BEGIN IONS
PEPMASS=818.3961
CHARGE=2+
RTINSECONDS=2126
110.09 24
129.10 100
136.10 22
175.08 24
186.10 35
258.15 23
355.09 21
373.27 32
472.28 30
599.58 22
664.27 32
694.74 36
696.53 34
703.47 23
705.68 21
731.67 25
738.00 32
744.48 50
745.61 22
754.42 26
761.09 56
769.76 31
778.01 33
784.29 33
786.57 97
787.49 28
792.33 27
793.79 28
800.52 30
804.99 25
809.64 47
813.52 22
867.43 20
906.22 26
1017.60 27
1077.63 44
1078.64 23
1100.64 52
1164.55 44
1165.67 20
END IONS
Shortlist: {"DEKVM(+15.99)C(+57.02)LQNEVVR": 0.99}
Modified residues: oxidation on M5 and carbamidomethylation on C6
Formula: C66H114N20O24S2
Calculated mass: 1634.7756 Da
Mass error: +1.2 ppm
Intensity explained: 32%
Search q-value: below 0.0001
Source protein: Uncharacterized protein (TGME49_230340, S8GB40)
Position in protein: 642-654
Species: Toxoplasma gondii
Precursor neutral mass: 1634.778 Da
Order not fixed by the main ion series: K3-V4, C6-L7, Q8-E10
Peak assignments: y1 at 175.08, b3-H2O at 355.09, y3 at 373.27, b4 at 472.28, y11^2 at 696.53, b12^2 at 731.67, y6 at 744.48, y6 isotope at 745.61, y12^2 at 761.09, precursor-H2O^2 at 809.64, y8 at 1017.60, y9 at 1164.55, y9 isotope at 1165.67

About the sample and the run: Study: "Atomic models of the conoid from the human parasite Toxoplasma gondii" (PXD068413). The material is from Toxoplasma gondii. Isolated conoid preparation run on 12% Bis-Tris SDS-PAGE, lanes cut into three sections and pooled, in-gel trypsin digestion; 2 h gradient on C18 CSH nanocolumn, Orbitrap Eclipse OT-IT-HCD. Proteolytic enzyme: trypsin. Spectrometer: Orbitrap Eclipse. The fragment scans are low resolution (about ±0.5 m/z).